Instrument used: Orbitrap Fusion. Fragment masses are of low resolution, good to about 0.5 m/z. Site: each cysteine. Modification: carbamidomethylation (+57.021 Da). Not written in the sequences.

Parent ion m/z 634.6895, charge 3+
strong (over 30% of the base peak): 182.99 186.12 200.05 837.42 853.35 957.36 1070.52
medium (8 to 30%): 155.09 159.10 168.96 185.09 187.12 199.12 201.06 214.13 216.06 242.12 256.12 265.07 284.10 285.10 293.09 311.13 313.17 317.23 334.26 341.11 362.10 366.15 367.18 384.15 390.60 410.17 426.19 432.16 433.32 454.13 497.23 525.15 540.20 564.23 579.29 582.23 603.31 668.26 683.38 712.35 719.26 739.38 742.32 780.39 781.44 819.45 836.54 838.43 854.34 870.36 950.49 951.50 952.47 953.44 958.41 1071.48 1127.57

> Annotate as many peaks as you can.
  155.09 y(1)+
  256.12 y(2)+
  384.15 y(3)+
  497.23 y(4)+
  683.38 y(5)+
  780.39 y(6)+
  837.42 y(7)+
  950.49 y(8)+
  582.23 y(10)++
  265.07 b(2)+
  540.20 b(5)+
  668.26 b(6)+
  739.38 b(7)+
  853.35 b(8)+
  952.47 b(9)+
  366.15 y(3)-H2O+
  367.18 y(3)-NH3+
  819.45 y(15)++ or y(7)-H2O+
  159.10 imm W
  781.44 y(6)+ M+1
  838.43 y(7)+ M+1
  854.34 b(8)+ M+1
  951.50 y(8)+ M+1
  953.44 b(9)+ M+1

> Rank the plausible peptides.
K[Label:13C(6)15N(2)]QFGAQANVIGPWIQTK[Label:13C(6)15N(2)], very high

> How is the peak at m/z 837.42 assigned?
Peak m/z 837.42 -> y(7)+: the last 7 residues (GPWIQTK), charge 1+.

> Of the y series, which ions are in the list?
y1, y2, y3, y4, y5, y6, y7, y8 and y10.